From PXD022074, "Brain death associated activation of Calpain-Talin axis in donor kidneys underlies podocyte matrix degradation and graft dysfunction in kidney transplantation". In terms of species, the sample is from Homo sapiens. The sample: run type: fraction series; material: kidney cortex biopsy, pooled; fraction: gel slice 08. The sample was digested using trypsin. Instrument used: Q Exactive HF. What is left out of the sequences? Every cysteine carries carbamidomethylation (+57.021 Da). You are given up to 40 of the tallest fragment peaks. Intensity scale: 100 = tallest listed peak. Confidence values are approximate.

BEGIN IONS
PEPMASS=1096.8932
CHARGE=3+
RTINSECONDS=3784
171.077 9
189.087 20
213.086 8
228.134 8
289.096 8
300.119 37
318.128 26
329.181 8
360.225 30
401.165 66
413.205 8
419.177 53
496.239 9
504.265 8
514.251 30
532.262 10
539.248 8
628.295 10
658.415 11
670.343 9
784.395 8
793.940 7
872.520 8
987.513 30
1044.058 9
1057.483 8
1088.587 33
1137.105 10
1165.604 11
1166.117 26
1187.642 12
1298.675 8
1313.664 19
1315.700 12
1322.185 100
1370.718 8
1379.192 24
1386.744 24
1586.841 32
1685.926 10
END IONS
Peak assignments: 1322.185 [y26++], 401.165 [b4-H2O+], 419.177 [b4+], 300.119 [b3-H2O+], 1088.587 [y11+], 1586.841 [y16+], 360.225 [y4+], 514.251 [b5-H2O+], 987.513 [y19++], 318.128 [b3+], 1379.192 [y27++], 1386.744 [y14+], 189.087 [b2+], 1313.664 [y26-NH3++], 1315.700 [y13+], 1187.642 [y12+], 1165.604 [y23++], 658.415 [y7+], 1137.105 [y22++], 532.262 [b5+], 1685.926 [y17+], 628.295 [b6-H2O+], 1044.058 [y20++], 171.077 [b2-H2O+], 228.134 [internal-IN], 289.096 [internal-CQ], 1298.675 [y13-NH3+], 504.265 [a5+], 1370.718 [y27-NH3++], 329.181 [internal-TIN], 872.520 [y9+], 793.940 [y16++]
Call: TSETINPTDGSVICQVSLAQVTDVDKAVAAAK
Conf.: 99%
Runners-up: none
Mods: only the fixed ones
Theoretical neutral mass: 3287.6555 Da
Mass error: +0.7 ppm
Matched intensity: 89%
Cleavages seen: 18 of 31
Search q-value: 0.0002
Source protein: Cytosolic 10-formyltetrahydrofolate dehydrogenase (ALDH1L1, O75891)
Location: 438-469
Organism: Homo sapiens
Precursor neutral mass: 3287.658 Da